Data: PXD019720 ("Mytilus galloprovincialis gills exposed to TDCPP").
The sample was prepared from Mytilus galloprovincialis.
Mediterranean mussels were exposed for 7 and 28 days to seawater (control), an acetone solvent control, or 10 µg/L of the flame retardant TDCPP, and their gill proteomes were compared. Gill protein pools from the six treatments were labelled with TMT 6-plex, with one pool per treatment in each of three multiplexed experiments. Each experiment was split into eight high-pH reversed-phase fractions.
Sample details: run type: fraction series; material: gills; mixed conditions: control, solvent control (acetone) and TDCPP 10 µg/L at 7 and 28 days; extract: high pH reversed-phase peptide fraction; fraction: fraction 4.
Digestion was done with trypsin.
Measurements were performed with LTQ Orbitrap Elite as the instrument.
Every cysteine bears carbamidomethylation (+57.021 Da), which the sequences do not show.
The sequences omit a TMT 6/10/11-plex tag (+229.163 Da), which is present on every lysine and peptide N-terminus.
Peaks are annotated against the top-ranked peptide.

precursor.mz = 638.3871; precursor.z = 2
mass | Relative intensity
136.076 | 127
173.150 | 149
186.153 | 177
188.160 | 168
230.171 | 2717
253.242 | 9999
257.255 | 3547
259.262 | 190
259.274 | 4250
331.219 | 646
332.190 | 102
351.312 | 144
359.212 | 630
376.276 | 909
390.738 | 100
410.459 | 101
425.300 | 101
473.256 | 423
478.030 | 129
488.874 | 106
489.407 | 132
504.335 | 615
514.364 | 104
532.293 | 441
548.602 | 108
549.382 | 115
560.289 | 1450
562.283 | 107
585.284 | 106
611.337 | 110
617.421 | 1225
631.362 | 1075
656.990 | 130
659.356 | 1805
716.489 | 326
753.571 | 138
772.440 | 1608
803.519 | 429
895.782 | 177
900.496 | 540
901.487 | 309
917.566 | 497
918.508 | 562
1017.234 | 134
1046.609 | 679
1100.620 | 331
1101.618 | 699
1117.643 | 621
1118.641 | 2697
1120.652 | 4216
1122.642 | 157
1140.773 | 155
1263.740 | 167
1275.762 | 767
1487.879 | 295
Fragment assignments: 230.171 tag ion | 659.356 b_4 | 772.440 b_5 | 560.289 b_3 | 617.421 y_3 | 631.362 a_4 | 376.276 y_1 | 1275.762 parent | 331.219 a_1 | 359.212 b_1 | 504.335 y_2 | 900.496 b_6 | 917.566 y_6 | 532.293 a_3 | 803.519 y_5 | 473.256 b_2 | 716.489 y_4
Best candidate: ENSVLQK 99%
Modifications: only the fixed ones
Calculated mass: 1274.7600 Da
Intensity explained: 34%
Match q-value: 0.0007
Protein's organism: Mytilus galloprovincialis
Measured neutral mass: 1274.760 Da